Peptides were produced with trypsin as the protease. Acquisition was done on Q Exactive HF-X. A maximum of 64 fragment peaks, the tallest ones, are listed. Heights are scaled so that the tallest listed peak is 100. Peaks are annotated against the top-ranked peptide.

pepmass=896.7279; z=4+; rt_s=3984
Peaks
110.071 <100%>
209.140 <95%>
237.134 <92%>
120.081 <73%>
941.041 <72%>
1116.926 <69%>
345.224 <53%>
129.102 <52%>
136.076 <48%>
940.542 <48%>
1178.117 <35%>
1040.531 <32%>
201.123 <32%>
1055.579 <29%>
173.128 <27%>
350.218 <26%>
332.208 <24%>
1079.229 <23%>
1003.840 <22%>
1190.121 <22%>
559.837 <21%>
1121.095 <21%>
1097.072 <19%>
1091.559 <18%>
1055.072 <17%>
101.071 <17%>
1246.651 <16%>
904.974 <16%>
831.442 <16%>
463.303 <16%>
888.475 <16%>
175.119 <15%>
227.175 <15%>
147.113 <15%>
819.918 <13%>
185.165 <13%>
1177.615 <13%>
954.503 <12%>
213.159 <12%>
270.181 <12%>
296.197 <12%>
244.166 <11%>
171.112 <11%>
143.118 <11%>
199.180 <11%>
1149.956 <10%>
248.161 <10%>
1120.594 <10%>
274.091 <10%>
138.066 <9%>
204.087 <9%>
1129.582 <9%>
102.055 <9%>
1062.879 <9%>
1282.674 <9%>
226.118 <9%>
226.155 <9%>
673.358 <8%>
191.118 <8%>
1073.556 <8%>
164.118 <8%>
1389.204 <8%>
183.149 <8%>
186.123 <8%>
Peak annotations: {"imm H": 110.071, "imm Y": 136.076, "y(1)": 175.119, "a(2)": 209.140, "b(2)": 237.134, "b(3)-H2O": 332.208, "y(3)": 345.224, "b(3)": 350.218, "b(4)": 463.303, "y(9)++": 559.837, "y(16)++": 940.542, "y(16)++ isotope": 941.041, "y(19)++": 1055.072, "y(19)++ isotope": 1055.579, "y(20)++": 1120.594, "y(20)++ isotope": 1121.095, "y(21)++": 1177.615, "y(21)++ isotope": 1178.117}
Putative peptide: HVIIIMTDGLHNMGGDPVTVIHDIRYLLDIGR - very likely
Mods: none
Calculated mass: 3582.8803 Da
Matched intensity: 49%
Backbone bonds with an ion: 10 of 31
Measured neutral mass: 3582.882 Da